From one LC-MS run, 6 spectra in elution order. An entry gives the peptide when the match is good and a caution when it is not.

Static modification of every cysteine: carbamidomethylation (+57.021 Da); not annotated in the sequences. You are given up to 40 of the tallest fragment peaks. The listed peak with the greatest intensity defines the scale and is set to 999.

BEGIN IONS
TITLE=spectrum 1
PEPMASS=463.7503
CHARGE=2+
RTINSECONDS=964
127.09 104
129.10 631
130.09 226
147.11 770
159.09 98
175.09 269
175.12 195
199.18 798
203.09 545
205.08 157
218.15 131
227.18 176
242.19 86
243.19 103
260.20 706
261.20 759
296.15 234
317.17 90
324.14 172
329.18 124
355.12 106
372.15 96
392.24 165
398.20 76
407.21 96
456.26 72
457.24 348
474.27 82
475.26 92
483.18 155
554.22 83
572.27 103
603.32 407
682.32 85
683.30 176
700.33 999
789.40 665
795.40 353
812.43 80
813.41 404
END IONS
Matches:
  ILQ[-17.0265]DQQAK (prob. 0.45)
  ILQDQQ[-17.0265]AK (prob. 0.10)
  ILQDQ[-17.0265]QAK (prob. 0.10)
The peaks do not settle the modification site.
Peak assignments (top candidate): 129.10 [y1-H2O]; 130.09 [y1-NH3]; 147.11 [y1]; 199.18 [a2]; 218.15 [y2]; 227.18 [b2]; 329.18 [y3-NH3]; 355.12 [int. Q[-17.0265]DQ]; 372.15 [int. DQQ]; 398.20 [y7-H2O++]; 407.21 [y7++]; 456.26 [y4-H2O]; 457.24 [y4-NH3]; 474.27 [y4]; 483.18 [int. Q[-17.0265]DQQ]; 572.27 [y5-NH3]; 682.32 [y6-H2O]; 683.30 [y6-NH3]; 700.33 [y6]; 795.40 [y7-H2O]; 813.41 [y7]

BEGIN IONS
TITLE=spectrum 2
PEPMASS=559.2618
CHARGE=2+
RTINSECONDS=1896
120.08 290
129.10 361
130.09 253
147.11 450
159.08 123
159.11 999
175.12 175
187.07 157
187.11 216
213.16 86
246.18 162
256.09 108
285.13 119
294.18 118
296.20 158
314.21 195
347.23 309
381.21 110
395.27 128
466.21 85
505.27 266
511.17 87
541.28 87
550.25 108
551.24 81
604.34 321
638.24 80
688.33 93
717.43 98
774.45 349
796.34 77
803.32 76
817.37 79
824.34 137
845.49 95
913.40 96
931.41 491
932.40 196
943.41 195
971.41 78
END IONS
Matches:
  SVNEGEVSFK with a sodium ion in place of a proton (+21.982 Da); the site is not settled (prob. 0.90)
Peak assignments: 120.08 [immonium F]; 129.10 [y1-H2O]; 130.09 [y1-NH3]; 147.11 [y1]; 159.08 [int. EG-CO]; 159.11 [a2]; 187.07 [int. EG]; 187.11 [b2]; 294.18 [y2]; 381.21 [y3]; 466.21 [y8++]; 638.24 [b6]; 688.33 [y6]; 796.34 [a8]; 817.37 [y7]; 824.34 [b8]; 913.40 [y8-H2O]; 931.41 [y8]; 943.41 [a9]; 971.41 [b9]

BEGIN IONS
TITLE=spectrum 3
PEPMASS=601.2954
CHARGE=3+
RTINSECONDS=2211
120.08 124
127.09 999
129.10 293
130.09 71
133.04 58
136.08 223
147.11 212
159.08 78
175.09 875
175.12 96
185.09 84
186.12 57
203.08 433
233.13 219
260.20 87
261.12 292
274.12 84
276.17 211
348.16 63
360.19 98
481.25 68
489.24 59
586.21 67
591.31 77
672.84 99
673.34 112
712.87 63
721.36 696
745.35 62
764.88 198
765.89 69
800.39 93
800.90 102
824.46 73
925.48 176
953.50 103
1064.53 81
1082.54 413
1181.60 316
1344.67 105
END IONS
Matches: no confident match

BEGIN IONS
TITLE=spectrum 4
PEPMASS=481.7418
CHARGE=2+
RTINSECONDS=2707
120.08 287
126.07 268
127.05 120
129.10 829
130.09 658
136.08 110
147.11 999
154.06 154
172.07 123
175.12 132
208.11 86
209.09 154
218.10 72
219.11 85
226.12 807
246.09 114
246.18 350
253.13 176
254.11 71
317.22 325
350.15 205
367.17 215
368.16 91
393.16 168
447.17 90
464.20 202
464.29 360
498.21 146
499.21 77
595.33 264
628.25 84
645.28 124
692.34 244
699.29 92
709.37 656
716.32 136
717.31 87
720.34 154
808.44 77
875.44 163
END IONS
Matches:
  N[-17.0265]GVNMFAVK (prob. 0.55)
  NGVN[-17.0265]MFAVK (prob. 0.15)
The peaks do not settle the modification site.
Peak assignments (top candidate): 120.08 [immonium F]; 127.05 [a2]; 129.10 [y1-H2O]; 130.09 [y1-NH3]; 147.11 [y1]; 218.10 [int. NM-CO]; 219.11 [int. FA]; 226.12 [a3]; 246.09 [int. NM]; 246.18 [y2]; 254.11 [b3]; 317.22 [y3]; 350.15 [b4-H2O]; 368.16 [b4]; 393.16 [int. NMF]; 464.20 [int. NMFA]; 464.29 [y4]; 595.33 [y5]; 628.25 [b6-H2O]; 692.34 [y6-NH3]; 699.29 [b7-H2O]; 709.37 [y6]; 808.44 [y7]

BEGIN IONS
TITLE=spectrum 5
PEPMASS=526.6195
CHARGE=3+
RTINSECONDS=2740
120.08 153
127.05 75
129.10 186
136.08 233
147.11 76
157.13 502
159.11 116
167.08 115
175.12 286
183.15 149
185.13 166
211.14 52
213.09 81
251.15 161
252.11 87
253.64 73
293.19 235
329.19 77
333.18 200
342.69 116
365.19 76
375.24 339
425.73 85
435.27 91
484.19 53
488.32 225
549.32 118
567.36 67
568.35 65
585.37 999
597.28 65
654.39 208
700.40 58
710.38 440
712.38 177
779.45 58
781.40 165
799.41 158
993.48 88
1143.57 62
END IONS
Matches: none found

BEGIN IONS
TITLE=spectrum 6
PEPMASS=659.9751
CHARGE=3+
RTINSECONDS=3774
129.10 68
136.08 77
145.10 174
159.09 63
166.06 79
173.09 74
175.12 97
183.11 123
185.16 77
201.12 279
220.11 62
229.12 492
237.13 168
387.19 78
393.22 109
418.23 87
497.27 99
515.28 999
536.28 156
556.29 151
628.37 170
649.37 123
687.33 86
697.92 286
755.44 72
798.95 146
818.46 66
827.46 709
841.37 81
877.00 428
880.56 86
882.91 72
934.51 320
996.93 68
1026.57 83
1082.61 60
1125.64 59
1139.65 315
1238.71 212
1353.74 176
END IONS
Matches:
  VHLDAITSDNAGN[-17.0265]MYAFR (prob. 0.30)
  VHLDAITSDN[-17.0265]AGNMYAFR (prob. 0.05)
The peaks do not settle the modification site.
Peak assignments (top candidate): 136.08 [immonium Y]; 175.12 [y1]; 237.13 [b2]; 393.22 [y3]; 536.28 [b5]; 556.29 [y4]; 649.37 [b6]; 687.33 [y5]; 841.37 [y7]

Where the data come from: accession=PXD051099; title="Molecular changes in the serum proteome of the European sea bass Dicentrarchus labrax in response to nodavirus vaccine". The sample is from Dicentrarchus labrax. The sample: material: blood serum. Enzyme: trypsin. The peptides were measured on Orbitrap Exploris 480.